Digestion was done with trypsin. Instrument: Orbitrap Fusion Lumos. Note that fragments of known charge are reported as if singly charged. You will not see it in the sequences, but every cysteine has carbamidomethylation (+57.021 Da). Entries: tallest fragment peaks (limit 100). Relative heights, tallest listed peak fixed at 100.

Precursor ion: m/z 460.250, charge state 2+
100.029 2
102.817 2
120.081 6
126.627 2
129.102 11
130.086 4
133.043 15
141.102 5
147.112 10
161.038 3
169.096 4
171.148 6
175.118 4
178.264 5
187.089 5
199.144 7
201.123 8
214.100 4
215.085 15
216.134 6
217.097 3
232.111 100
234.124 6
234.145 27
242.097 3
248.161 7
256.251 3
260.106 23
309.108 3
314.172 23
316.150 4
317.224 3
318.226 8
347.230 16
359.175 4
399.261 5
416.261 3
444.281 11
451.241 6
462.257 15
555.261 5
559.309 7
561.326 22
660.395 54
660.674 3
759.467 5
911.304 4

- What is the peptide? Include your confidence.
  1. MQVVLDSK 0.95

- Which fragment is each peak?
  232.111 [a2] | 660.395 [y6] | 234.145 [y2] | 260.106 [b2] | 561.326 [y5] | 462.257 [y4] | 129.102 [y1-H2O] | 147.112 [y1] | 199.144 [VV internal] | 451.241 [parent-H2O++] | 171.148 [VV-CO internal] | 216.134 [y2-H2O] | 130.086 [y1-NH3] | 359.175 [b3] | 316.150 [LDS internal] | 242.097 [b2-H2O]

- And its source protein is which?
  FIGNL1-interacting regulator of recombination and mitosis (FIRRM, Q9NSG2), residues 324 to 331.